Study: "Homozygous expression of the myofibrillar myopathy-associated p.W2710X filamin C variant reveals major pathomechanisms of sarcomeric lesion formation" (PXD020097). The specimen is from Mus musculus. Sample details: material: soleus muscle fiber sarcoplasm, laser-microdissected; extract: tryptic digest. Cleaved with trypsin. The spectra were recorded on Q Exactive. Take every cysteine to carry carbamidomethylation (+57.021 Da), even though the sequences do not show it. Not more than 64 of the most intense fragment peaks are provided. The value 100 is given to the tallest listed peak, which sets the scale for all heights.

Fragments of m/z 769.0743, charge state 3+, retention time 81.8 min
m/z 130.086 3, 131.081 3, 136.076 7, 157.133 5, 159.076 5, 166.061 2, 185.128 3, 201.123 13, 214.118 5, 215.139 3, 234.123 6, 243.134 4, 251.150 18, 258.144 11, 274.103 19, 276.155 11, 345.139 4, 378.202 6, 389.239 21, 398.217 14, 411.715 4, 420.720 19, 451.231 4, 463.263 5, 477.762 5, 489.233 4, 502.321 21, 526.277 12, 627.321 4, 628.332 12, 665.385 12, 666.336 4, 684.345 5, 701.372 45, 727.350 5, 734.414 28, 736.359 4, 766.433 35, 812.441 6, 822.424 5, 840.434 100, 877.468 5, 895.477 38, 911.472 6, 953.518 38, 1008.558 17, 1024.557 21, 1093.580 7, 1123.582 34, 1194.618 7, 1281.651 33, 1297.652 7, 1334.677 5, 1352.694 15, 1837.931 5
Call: IHFGATGK(fo)LASADIETYLLEK (probable, 90%)
Backbone bonds with an ion: 17 of 20; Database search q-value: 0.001; Observed mass: 2304.201 Da; Order not shown by the fragments: I1-H2, G4-A5, E20-K21
Annotation:
- y2, 276.155
- y3, 389.239
- y4, 502.321
- y5, 665.385
- y6, 766.433
- y7, 895.477
- y8, 1008.558
- y9, 1123.582
- y10, 1194.618
- y11, 1281.651
- y12, 1352.694
- b2, 251.150
- b3, 398.217
- b5, 526.277
- b6, 627.321
- b7, 684.345
- b8, 840.434
- b8++, 420.720
- b9, 953.518
- b10, 1024.557
- b13, 1297.652
- y1-NH3, 130.086
- y2-H2O, 258.144
- y7-H2O, 877.468
- y12-H2O, 1334.677
- b7-H2O, 666.336
- b8-H2O, 822.424
- b8-H2O++, 411.715
- b11-H2O, 1093.580
- a8, 812.441
- int TG-CO, 131.081
- int LA-CO, 157.133
- int TG, 159.076
- int LA, 185.128
- int GK(fo), 214.118
- int IE-CO, 215.139
- int IE, 243.134
- int SAD, 274.103
- int ASAD, 345.139
- int TYL, 378.202
- imm Y, 136.076